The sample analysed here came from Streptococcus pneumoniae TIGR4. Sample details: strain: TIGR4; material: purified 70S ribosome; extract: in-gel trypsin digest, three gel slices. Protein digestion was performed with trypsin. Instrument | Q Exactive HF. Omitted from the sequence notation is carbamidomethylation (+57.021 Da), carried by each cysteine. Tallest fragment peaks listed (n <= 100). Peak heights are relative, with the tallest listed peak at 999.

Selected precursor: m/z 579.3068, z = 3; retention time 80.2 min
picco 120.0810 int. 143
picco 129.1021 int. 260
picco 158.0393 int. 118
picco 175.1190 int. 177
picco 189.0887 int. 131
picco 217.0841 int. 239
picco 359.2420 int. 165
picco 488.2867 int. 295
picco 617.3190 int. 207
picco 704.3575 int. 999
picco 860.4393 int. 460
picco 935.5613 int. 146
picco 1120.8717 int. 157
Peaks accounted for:
| m/z | ion |
|---|---|
| 175.12 | y1 |
| 359.24 | y3 |
| 488.29 | y4 |
| 617.32 | y5 |
| 704.36 | y6 |
| 860.44 | y8 |
| 189.09 | SE-CO internal |
| 217.08 | SE internal |
| 120.08 | immonium F |
Sequences that fit:
1. GKVMFEIAGVSEEIAR | very likely
Modifications: none
Chemical formula: C76H126N20O24S
Theoretical neutral mass: 1734.8975 Da
Mass error: +0.6 ppm
Intensity explained: 81%
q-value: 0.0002
Source protein: Large ribosomal subunit protein uL16 (rplP, P0A475)
Position in protein: 100-115
Species: Streptococcus pneumoniae